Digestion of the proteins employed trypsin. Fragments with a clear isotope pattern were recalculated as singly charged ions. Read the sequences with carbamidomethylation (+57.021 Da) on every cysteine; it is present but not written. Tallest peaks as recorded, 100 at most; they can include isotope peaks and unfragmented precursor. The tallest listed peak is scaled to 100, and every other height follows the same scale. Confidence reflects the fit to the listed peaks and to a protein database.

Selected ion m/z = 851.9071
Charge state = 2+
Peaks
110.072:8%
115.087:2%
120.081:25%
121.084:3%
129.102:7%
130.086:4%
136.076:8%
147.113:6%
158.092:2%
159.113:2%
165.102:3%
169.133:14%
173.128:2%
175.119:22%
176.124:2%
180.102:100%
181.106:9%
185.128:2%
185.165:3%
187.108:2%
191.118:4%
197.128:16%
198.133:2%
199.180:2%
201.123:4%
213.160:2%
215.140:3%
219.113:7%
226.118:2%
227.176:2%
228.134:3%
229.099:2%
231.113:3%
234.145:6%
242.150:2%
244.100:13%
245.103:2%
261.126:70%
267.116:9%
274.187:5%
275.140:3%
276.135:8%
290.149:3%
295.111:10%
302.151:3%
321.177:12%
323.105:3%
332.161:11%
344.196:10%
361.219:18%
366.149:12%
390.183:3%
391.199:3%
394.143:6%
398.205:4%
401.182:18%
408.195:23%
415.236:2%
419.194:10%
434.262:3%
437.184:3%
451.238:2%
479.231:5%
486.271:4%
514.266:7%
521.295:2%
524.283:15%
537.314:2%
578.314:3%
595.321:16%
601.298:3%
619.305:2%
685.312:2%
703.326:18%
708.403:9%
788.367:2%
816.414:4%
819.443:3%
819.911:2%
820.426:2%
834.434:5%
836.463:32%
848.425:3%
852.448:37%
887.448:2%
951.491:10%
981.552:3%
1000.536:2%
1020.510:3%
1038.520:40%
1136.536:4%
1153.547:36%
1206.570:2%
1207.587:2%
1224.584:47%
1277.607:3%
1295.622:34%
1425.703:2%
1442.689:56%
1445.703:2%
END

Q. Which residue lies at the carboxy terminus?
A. That is arginine (R).

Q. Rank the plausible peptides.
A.
1) LM[Oxidation]FAADSDQLAYSVR (prob. 99%)

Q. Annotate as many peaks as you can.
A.
ion	m/z
immonium F	120.081
immonium F 13C	121.084
immonium Y	136.076
y1-NH3+	158.092
internal SV-CO	159.113
y1+	175.119
y1+ 13C	176.124
internal LA	185.128
internal SV	187.108
internal FA-CO	191.118
b2-CH4SO+	197.128
b2-CH4SO+ 13C	198.133
internal FA	219.113
internal QL	242.150
b2+	261.126
internal M[Oxidation]F-CO	267.116
y2+	274.187
internal FAA	290.149
internal M[Oxidation]F	295.111
y3-NH3+	344.196
y3+	361.219
internal M[Oxidation]FA	366.149
b3-H2O+	390.183
b3+	408.195
b4-CH4SO+	415.236
internal M[Oxidation]FAA	437.184
a4+	451.238
b4+	479.231
b5-CH4SO+	486.271
y4+	524.283
y5+	595.321
b6-CH4SO+	601.298
y6+	708.403
y7-NH3+	819.443
prec-CH4SO++	819.911
y7+	836.463
y8+	951.491
y9-H2O+	1020.510
y9+	1038.520
y10+	1153.547
y11-H2O+	1206.570
y11+	1224.584
y12-H2O+	1277.607
y12+	1295.622
y13+	1442.689

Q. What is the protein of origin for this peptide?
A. NAD(+) kinase (LOC118280033, A0A9R0F428, Spodoptera frugiperda), residues 397 to 411 (shared; other genes: 2).

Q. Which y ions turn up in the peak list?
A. y1, y2, y3, y4, y5, y6, y7, y8, y9, y10, y11, y12 and y13.

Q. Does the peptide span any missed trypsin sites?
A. There are none.

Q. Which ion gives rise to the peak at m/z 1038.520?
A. m/z 1038.520 corresponds to y9+, i.e. the last 9 residues (SDQLAYSVR), charge 1+.